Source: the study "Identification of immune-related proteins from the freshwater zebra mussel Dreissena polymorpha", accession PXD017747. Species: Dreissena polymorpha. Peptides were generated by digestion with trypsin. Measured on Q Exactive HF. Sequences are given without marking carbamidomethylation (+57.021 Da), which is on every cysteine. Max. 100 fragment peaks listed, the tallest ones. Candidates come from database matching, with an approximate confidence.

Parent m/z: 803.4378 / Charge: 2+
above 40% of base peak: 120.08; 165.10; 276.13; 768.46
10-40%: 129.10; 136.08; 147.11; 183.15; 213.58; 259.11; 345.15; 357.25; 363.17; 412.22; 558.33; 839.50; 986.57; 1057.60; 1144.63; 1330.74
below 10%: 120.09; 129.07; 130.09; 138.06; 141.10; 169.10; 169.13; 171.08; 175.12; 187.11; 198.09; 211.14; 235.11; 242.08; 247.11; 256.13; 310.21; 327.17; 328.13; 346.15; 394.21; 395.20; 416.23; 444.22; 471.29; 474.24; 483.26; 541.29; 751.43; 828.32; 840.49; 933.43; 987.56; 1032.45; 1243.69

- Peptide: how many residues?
  Number of residues: 15.

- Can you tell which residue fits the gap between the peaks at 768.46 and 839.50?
  The gap comes to 71.04. The residue that fits is alanine (A), residue mass 71.04.

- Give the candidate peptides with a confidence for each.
  FQSVSAFAPISNPIK, probability 0.99

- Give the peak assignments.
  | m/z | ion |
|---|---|
| 147.11 | y1 |
| 357.25 | y3 |
| 471.29 | y4 |
| 558.33 | y5 |
| 768.46 | y7 |
| 839.50 | y8 |
| 986.57 | y9 |
| 1057.60 | y10 |
| 1144.63 | y11 |
| 1330.74 | y13 |
| 276.13 | b2 |
| 363.17 | b3 |
| 129.10 | y1-H2O |
| 130.09 | y1-NH3 |
| 541.29 | y5-NH3 |
| 751.43 | y7-NH3 |
| 259.11 | b2-NH3 |
| 345.15 | b3-H2O |
| 444.22 | b4-H2O |
| 141.10 | internal AP-CO |
| 169.10 | internal AP |
| 183.15 | internal PI-CO |
| 187.11 | internal SV |
| 211.14 | internal PI |
| 412.22 | internal PISN |
| 120.08 | imm(F) |

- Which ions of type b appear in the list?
  b2 and b3.

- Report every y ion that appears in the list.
  y1, y3, y4, y5, y7, y8, y9, y10, y11 and y13.

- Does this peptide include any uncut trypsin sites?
  Missed cleavages: none.